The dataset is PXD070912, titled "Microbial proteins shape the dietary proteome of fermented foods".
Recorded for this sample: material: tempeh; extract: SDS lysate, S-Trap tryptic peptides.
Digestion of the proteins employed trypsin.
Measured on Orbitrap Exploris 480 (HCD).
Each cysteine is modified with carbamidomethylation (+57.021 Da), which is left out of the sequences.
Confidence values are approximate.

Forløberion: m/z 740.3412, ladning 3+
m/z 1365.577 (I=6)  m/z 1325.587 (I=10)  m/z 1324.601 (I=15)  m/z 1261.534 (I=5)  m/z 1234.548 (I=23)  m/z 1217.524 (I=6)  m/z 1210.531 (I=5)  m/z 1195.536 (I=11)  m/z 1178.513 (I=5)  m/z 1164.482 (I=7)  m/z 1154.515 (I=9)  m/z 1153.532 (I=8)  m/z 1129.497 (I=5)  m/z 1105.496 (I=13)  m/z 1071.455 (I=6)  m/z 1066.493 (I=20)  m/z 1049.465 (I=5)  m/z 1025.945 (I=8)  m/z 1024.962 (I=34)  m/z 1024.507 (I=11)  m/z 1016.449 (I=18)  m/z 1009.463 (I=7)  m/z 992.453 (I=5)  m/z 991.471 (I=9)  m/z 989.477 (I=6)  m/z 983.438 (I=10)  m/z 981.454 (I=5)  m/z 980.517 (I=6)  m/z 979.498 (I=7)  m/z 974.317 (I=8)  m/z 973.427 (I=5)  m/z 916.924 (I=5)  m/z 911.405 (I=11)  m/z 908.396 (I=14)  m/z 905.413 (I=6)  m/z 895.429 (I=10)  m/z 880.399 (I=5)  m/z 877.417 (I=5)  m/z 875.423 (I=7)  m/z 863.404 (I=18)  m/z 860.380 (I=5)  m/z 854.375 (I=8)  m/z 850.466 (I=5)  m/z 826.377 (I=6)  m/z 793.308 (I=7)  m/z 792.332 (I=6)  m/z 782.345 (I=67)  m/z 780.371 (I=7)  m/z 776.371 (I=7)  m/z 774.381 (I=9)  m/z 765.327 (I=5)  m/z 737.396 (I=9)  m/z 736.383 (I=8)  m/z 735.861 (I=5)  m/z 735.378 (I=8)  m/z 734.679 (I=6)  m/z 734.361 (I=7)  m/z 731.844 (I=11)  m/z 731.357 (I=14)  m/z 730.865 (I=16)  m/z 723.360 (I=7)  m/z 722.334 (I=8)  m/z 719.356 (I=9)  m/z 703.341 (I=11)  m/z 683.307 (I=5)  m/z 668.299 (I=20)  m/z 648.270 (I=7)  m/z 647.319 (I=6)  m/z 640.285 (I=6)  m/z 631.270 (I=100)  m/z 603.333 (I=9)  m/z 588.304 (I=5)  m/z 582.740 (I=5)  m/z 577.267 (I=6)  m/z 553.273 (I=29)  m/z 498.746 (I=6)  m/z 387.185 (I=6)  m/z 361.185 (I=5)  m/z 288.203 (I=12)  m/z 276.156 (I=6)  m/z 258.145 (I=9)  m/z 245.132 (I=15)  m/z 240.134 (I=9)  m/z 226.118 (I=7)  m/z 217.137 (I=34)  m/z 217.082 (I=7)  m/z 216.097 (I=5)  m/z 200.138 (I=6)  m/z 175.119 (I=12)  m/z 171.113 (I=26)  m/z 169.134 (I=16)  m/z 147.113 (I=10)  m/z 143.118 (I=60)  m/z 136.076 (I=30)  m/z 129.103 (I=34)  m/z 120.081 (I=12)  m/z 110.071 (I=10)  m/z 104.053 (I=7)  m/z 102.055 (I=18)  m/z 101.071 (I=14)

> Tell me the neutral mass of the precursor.
M = (m/z − 1.00728) × 3 = 2218.002 Da.

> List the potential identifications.
1) AVSELCHNIEGNINDGSFSR, very strong

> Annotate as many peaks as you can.
* 102.06 = imm. E
* 110.07 = imm. H
* 120.08 = imm. F
* 143.12 = a2
* 171.11 = b2
* 175.12 = y1
* 217.08 = int(SE)
* 240.13 = b3-H2O
* 258.15 = b3
* 387.19 = b4
* 553.27 = y5
* 577.27 = b10(2+)
* 668.30 = y6
* 734.68 = precursor-NH3(3+)
* 765.33 = y7-NH3
* 776.37 = b14(2+)
* 780.37 = y14(2+)
* 782.35 = y7
* 860.38 = y15(2+)
* 877.42 = y8-H2O
* 895.43 = y8
* 911.41 = b8
* 916.92 = y16(2+)
* 981.45 = y17(2+)
* 991.47 = y9-H2O
* 992.45 = y9-NH3
* 1009.46 = y9
* 1016.45 = y18-NH3(2+)
* 1024.96 = y18(2+)
* 1049.47 = y10-NH3
* 1066.49 = y10
* 1153.53 = b10
* 1178.51 = y11-NH3
* 1195.54 = y11
* 1324.60 = b12

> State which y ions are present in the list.
y1, y5, y6, y7, y8, y9, y10, y11, y14, y15, y16, y17 and y18.

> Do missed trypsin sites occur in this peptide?
No.

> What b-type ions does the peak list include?
b2, b3, b4, b8, b10, b12 and b14.